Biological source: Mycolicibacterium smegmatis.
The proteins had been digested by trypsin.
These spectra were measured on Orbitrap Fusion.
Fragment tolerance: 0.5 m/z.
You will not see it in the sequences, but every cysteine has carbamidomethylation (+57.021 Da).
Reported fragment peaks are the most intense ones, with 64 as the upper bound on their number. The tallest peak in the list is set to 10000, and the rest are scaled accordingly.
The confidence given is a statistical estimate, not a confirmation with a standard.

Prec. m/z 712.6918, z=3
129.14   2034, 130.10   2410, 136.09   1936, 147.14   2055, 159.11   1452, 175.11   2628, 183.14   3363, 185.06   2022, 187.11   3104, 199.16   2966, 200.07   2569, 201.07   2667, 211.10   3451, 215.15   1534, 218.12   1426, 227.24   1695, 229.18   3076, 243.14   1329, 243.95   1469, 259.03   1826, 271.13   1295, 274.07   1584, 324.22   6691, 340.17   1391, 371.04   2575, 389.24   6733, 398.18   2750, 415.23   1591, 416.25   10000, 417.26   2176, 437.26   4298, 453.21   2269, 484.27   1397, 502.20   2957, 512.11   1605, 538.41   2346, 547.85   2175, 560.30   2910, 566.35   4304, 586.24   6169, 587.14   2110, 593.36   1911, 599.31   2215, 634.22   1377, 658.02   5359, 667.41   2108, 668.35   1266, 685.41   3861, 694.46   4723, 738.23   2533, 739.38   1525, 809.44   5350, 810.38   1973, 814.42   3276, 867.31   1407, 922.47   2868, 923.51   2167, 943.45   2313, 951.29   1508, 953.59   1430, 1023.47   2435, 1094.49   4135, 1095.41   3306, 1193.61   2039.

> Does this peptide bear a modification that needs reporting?
No modification to report.

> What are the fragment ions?
147.14: y1 | 218.12: y2 | 416.25: y4 | 586.24: y6 | 685.41: y7 | 814.42: y8 | 943.45: y9 | 593.36: b5 | 1023.47: b8 | 1094.49: b9 | 547.85: b9^2 | 1193.61: b10 | 129.14: y1-H2O | 130.10: y1-NH3 | 201.07: y2-NH3 | 667.41: y7-H2O | 211.10: b2-NH3 | 159.11: imm W | 417.26: y4+i | 587.14: y6+i | 1095.41: b9+i

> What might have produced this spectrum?
NLVEHWDEAVEEVGLPTAK (confident, 99%)